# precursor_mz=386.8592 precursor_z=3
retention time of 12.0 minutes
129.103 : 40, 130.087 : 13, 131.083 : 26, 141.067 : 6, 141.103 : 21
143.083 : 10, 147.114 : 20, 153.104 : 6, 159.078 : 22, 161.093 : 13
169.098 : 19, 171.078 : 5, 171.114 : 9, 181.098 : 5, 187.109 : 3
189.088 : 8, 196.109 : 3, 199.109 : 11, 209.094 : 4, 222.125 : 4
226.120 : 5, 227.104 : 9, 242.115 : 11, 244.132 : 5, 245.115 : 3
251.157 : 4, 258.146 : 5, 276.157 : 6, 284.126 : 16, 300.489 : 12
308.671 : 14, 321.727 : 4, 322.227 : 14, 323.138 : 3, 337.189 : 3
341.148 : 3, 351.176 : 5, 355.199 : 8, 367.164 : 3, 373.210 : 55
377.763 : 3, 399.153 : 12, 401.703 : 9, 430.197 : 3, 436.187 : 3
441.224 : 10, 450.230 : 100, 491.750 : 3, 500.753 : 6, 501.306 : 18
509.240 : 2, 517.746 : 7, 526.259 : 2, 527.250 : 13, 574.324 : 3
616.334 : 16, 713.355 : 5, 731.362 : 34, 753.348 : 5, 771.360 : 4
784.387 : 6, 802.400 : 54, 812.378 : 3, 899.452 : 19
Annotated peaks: 147.114 y1 +K, 276.157 y2 +E, 373.210 y3 +P, 187.109 y3++, 501.306 y4 +K, 251.157 y4++, 616.334 y5 +D, 308.671 y5++, 731.362 y6 +D, 802.400 y7 +A, 401.703 y7++, 899.452 y8 +P, 450.230 y8++, 300.489 y8+++, 500.753 y9++ +T, 159.078 b2 +AS, 129.103 y1-H2O, 130.087 y1-NH3, 258.146 y2-H2O, 355.199 y3-H2O, 713.355 y6-H2O, 784.387 y7-H2O, 441.224 y8-H2O++, 491.750 y9-H2O++, 141.067 b2-H2O, 242.115 b3-H2O, 131.083 a2, 141.103 internal PA-CO, 161.093 internal ST-CO, 169.098 internal PA, 171.078 internal ST-H2O, 171.114 internal TP-CO, 181.098 internal TP-H2O, 189.088 internal ST, 199.109 internal TP, 209.094 internal PE-H2O, 227.104 internal PE, 244.132 internal DK, 284.126 internal PAD, 399.153 internal PADD, 430.197 internal ADDK, 527.250 internal PADDK
Best hit: ASTPADDKPEK, probability 0.99
PTMs: none | Calculated monoisotopic mass: 1157.5564 Da | Precursor mass error: -0.6 ppm | Explained intensity: 88% | Protein: Probable splicing factor, arginine/serine-rich 7 (LOC113503821, A0A7E5WLV7) | Location: 426-436 | Order taken from the database: A1-S2

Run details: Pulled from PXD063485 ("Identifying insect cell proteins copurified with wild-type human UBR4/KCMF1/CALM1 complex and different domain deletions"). This sample is of Trichoplusia ni origin. Sample details: strain: High Five cells; material: purified recombinant human UBR4/KCMF1/CALM1 complex with copurified insect proteins; extract: HisTrap affinity and size-exclusion purification. Proteolysis was carried out with trypsin. Note that the data were acquired on Orbitrap Exploris 480 with HCD fragmentation.